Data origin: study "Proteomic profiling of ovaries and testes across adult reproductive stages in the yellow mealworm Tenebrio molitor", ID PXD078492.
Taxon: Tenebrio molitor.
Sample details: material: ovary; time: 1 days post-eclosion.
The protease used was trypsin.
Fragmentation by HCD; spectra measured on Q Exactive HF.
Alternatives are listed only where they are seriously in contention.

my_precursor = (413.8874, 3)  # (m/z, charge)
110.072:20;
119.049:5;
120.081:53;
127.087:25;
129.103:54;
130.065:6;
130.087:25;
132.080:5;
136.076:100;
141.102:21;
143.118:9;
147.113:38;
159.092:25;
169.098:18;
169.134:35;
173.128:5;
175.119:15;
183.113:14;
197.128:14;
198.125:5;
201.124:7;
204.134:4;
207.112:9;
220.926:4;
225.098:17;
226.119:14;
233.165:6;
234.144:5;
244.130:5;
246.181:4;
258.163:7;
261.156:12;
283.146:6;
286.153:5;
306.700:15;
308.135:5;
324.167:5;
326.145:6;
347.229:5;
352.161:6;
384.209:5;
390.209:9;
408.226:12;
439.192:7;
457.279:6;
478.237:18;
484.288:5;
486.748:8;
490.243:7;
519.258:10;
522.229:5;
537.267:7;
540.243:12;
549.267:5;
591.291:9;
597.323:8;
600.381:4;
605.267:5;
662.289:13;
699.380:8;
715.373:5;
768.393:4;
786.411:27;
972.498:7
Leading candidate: APVWSNTHTVK (confidence 99%)
Formula: C56H86N16O16 | Bond coverage: 9 of 10 | Source protein: C1 family cathepsin L11 (GEV33_011899, A0A0B5IZ56) | Organism: Tenebrio molitor | Neutral mass: 1238.640 Da
Fragment matches: 129.103 y1-18 | 147.113 y1 | 786.411 y7 | 159.092 imm. W | 130.087 y1-17 | 141.102 a2 | 110.072 imm. H | 478.237 y8-17(2+) | 169.098 b2 | 390.209 y10(3+) | 486.748 y8(2+) | 699.380 y6 | 972.498 y8 | 484.288 y4 | 347.229 y3 | 768.393 y7-18 | 246.181 y2